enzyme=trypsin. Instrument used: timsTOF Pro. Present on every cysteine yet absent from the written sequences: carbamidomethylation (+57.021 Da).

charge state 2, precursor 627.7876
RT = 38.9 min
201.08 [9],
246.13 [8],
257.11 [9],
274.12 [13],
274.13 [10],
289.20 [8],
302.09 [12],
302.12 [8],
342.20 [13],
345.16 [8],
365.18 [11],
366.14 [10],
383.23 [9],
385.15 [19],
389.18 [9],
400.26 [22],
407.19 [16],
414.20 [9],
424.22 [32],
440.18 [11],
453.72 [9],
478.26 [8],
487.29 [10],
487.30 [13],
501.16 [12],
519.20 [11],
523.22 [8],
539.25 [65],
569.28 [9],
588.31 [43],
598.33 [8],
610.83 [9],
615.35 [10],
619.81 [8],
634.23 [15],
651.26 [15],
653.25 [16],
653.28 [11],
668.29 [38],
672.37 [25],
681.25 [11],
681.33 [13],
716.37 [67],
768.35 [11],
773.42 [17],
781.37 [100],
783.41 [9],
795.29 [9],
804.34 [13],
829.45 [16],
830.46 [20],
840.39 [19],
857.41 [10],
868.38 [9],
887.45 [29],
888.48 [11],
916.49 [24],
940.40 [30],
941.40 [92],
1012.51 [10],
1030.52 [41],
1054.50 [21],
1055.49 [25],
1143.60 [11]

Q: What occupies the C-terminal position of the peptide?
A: Lysine, symbol K.

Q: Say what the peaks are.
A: y3 = 424.22; y4 = 539.25; y5 = 668.29; y6 = 781.37; y7 = 941.40; y8 = 1054.50; b2 = 201.08; y3-NH3 = 407.19; y5-NH3 = 651.26; b5-H2O = 569.28

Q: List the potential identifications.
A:
1. AELCLEDYNK - almost certain, 99%

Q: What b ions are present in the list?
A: b2.

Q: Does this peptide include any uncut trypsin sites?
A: No.